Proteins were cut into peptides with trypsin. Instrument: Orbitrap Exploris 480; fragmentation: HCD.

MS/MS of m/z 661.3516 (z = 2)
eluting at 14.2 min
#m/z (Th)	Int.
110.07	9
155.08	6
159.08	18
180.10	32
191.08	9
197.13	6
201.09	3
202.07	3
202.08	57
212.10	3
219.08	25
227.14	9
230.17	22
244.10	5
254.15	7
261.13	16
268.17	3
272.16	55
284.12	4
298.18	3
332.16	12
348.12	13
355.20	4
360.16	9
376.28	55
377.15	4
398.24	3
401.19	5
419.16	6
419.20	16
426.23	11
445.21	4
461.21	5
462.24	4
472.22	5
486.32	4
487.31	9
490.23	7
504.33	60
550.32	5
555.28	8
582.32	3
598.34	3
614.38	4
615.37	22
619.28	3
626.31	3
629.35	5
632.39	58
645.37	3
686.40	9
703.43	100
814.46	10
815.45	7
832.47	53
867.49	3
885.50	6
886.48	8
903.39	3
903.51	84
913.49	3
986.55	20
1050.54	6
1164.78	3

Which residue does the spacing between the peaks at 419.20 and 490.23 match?
With a residue mass of 71.04, alanine (A) matches the gap of 71.03.

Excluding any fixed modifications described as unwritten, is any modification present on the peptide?
The answer is yes: oxidation on M4 and a TMT 6/10/11-plex tag on K10.

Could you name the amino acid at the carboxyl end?
K (lysine).

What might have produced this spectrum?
{"SALM[+15.9949]AEAQQK[+229.1629]": "confident"}

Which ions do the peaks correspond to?
- b2, 159.08
- int. M[+15.9949]A-CO, 191.08
- int. AE, 201.09
- int. M[+15.9949]A, 219.08
- cleaved tag, 230.17
- b3-H2O, 254.15
- int. LM[+15.9949], 261.13
- b3, 272.16
- int. ALM[+15.9949], 332.16
- int. M[+15.9949]AE, 348.12
- b4-CH4SO, 355.20
- y1, 376.28
- b4-H2O, 401.19
- int. M[+15.9949]AEA, 419.16
- b4, 419.20
- b5-CH4SO, 426.23
- int. LM[+15.9949]AE, 461.21
- a5, 462.24
- b5-H2O, 472.22
- y2-H2O, 486.32
- y2-NH3, 487.31
- b5, 490.23
- y2, 504.33
- y8-CH4SO++, 550.32
- b6-CH4SO, 555.28
- y8++, 582.32
- y3-H2O, 614.38
- y3-NH3, 615.37
- b6, 619.28
- b7-CH4SO, 626.31
- prec-CH4SO++, 629.35
- y3, 632.39
- y4-NH3, 686.40
- y4, 703.43
- y5-H2O, 814.46
- y5-NH3, 815.45
- y5, 832.47
- y6-H2O, 885.50
- y6-NH3, 886.48
- y6, 903.51
- y7-CH4SO, 986.55
- y7, 1050.54